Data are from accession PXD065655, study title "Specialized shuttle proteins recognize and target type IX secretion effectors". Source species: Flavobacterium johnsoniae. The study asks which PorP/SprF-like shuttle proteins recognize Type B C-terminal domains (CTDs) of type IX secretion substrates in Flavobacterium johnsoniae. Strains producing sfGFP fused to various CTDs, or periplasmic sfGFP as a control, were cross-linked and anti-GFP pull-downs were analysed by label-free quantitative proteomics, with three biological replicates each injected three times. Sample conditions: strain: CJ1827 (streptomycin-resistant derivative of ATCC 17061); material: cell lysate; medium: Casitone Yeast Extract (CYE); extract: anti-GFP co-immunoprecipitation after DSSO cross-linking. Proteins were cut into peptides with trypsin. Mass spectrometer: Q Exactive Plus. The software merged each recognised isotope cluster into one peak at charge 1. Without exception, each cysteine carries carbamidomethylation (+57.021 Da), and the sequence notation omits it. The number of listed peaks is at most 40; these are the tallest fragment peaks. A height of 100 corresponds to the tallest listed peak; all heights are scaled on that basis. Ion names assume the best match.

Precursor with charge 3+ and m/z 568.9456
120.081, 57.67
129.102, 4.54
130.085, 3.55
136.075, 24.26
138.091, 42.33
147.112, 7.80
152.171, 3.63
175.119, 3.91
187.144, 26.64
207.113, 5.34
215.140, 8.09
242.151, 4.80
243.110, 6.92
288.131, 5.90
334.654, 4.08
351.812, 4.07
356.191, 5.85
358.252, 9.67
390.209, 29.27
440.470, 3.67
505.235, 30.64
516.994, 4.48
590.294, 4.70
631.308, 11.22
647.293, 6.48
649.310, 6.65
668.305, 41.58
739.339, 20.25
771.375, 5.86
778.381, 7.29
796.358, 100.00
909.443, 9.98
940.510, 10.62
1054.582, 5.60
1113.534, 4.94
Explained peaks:
y1 +R	175.119
y3 +QS	390.209
y4 +D	505.235
y5 +Y	668.305
y5++	334.654
y6 +A	739.339
y7 +G	796.358
y8 +L	909.443
y10 +GF	1113.534
b2 +TL	215.140
b6	649.310
b6-H2O	631.308
b7-H2O	778.381
a2	187.144
LGA internal	242.151
F immonium	120.081
Y immonium	136.075
Candidates:
  TLTEFGFLGAYDQSR - almost certain
Modified residues: none; Molecular formula: C77H113N19O25; Mass error: -0.3 ppm; Explained intensity: 74%; Cleavages seen: 10 of 14; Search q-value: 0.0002; Neutral mass: 1703.815 Da; Residues the ladder does not order: T1-L2, T3-F5, Q13-S14